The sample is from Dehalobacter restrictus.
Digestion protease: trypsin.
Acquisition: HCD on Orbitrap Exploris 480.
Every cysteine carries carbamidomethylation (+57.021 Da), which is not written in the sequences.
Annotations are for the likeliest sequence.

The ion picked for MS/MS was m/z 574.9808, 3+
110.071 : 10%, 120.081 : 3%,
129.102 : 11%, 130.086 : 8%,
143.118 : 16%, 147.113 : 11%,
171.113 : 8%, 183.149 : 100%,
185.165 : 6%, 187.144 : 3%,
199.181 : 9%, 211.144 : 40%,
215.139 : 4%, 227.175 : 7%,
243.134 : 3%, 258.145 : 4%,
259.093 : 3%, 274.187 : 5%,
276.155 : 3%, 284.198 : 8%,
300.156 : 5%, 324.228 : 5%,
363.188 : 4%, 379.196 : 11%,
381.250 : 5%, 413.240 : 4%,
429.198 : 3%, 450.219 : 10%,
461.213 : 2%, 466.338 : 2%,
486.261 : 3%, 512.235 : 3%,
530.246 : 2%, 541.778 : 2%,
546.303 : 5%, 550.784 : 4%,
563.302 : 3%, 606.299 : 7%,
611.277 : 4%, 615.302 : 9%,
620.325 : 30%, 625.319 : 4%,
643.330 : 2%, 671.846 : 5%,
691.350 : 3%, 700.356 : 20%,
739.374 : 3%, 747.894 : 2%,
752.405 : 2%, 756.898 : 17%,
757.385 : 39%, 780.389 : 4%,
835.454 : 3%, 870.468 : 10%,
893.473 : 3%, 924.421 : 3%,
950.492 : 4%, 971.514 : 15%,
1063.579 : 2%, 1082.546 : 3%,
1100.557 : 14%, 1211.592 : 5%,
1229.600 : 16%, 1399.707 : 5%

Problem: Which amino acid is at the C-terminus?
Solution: Lysine (K)

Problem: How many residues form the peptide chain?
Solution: It has 16 residues.

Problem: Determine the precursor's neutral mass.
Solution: Mass (neutral) 1721.921 Da, computed as (m/z − 1.00728) × 3.

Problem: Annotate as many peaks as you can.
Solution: 147.113 = y1; 276.155 = y2; 363.188 = y3; 450.219 = y4; 563.302 = y5; 620.325 = y6; 757.385 = y7; 379.196 = y7 2+; 870.468 = y8; 971.514 = y9; 486.261 = y9 2+; 1100.557 = y10; 550.784 = y10 2+; 1229.600 = y11; 615.302 = y11 2+; 671.846 = y12 2+; 1399.707 = y13; 700.356 = y13 2+; 756.898 = y14 2+; 211.144 = b2; 324.228 = b3; 381.250 = b4; 129.102 = y1-H2O; 130.086 = y1-NH3; 258.145 = y2-H2O; 739.374 = y7-H2O; 1082.546 = y10-H2O; 541.778 = y10-H2O 2+; 1211.592 = y11-H2O; 606.299 = y11-H2O 2+; 691.350 = y13-H2O 2+; 747.894 = y14-H2O 2+; 835.454 = b8-H2O; 183.149 = a2; 143.118 = LG-CO internal; 171.113 = LG internal; 187.144 = TI-CO internal; 199.181 = IL-CO internal; 215.139 = TI internal; 227.175 = IL internal; 243.134 = IE internal; 259.093 = EE internal; 284.198 = ILG internal; 300.156 = GIE internal; 413.240 = LGIE internal; 429.198 = GIEE internal; 110.071 = Imm-H

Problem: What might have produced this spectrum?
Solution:
#1 PILGIEETIHGLSSEK: very strong, 99%

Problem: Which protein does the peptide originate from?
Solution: Insulinase family protein (GQ588_05955, A0A857DJ78), residues 155 to 170.

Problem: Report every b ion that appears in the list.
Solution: b2, b3 and b4.

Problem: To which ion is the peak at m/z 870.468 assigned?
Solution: m/z: 870.468 | Ion: y8 | Description: the last 8 residues (IHGLSSEK), charge 1+

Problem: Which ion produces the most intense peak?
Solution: The signal at m/z 183.149 is annotated a2: the first 2 residues (PI), charge 1+, minus CO.